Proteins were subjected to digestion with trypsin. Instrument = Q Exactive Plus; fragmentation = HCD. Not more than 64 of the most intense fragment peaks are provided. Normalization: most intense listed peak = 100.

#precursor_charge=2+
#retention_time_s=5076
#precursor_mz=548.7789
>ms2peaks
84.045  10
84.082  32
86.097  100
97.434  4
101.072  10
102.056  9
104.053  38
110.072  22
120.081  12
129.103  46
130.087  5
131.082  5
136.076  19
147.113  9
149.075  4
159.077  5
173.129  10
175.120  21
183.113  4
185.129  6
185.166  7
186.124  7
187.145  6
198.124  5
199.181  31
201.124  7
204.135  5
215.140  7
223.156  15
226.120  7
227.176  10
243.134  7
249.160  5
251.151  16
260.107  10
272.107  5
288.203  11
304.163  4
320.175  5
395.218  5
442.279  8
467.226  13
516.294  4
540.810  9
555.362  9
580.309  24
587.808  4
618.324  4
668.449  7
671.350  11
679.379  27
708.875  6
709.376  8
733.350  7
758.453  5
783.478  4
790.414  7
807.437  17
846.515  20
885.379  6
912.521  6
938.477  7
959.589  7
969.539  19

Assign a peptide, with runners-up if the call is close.
ASMQVLYER
Confidence: 0.99

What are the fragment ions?
- 86.097: imm. L/I
- 104.053: imm. M
- 679.379: y5
- 580.309: y4
- 175.120: y1
- 136.076: imm. Y
- 807.437: y6
- 467.226: y3
- 84.045: imm. E-H2O
- 101.072: imm. Q
- 102.056: imm. E
- 790.414: y6-NH3
- 938.477: y7
- 272.107: b3-H2O
- 159.077: b2
- 131.082: a2
- 395.218: y6-H2O^2
- 304.163: y2